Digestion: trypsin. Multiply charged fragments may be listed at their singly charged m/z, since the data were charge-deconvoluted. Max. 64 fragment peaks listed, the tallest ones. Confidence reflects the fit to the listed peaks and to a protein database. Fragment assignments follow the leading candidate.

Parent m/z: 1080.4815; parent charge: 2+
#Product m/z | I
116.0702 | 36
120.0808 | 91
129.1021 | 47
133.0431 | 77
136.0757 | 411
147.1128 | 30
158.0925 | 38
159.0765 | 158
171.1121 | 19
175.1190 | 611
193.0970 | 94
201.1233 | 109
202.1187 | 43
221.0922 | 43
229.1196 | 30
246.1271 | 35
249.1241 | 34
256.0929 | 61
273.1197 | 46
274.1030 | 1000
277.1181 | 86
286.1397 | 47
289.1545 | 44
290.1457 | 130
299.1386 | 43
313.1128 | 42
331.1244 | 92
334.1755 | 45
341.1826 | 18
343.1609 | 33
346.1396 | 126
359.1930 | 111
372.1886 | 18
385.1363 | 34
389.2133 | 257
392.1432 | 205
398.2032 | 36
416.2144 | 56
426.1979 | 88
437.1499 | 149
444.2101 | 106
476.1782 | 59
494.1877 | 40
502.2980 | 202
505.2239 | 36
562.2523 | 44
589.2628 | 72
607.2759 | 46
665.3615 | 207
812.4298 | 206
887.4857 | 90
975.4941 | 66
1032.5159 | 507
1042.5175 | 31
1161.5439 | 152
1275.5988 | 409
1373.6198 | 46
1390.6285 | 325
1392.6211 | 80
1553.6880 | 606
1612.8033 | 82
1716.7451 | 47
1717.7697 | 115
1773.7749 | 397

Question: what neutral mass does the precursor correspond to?
2158.948 Da, i.e. (m/z − 1.00728) × 2.

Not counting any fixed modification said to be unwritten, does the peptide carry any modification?
No modifications to list.

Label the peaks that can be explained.
120.0808 -> immonium F | 136.0757 -> immonium Y | 158.0925 -> y1-NH3 | 159.0765 -> b2 | 171.1121 -> int IG | 175.1190 -> y1 | 193.0970 -> int GY-CO | 201.1233 -> int DI-CO | 221.0922 -> int GY | 229.1196 -> int DI | 256.0929 -> b3-H2O | 273.1197 -> y2-NH3 | 274.1030 -> b3 | 286.1397 -> int GDI | 290.1457 -> y2 | 334.1755 -> int IGY | 343.1609 -> int GDIG | 372.1886 -> y3-NH3 | 389.2133 -> y3 | 416.2144 -> a5 | 426.1979 -> b5-H2O | 444.2101 -> b5 | 502.2980 -> y4 | 589.2628 -> b6-H2O | 607.2759 -> b6 | 665.3615 -> y5 | 812.4298 -> y6 | 975.4941 -> y7 | 1032.5159 -> y8 | 1275.5988 -> y10 | 1390.6285 -> y11 | 1553.6880 -> y12 | 1716.7451 -> y13 | 1773.7749 -> y14

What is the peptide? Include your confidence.
TGDIGYYDNEGYFYIVDR, confident

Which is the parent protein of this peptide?
Uncharacterized protein LOC118275279 (LOC118275279, A0A9R0DD59, Spodoptera frugiperda), residues 418 to 435 (not unique: other genes encoding it, 3).

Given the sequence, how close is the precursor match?
Error in ppm: 0.0 (calculated m/z 1080.4815).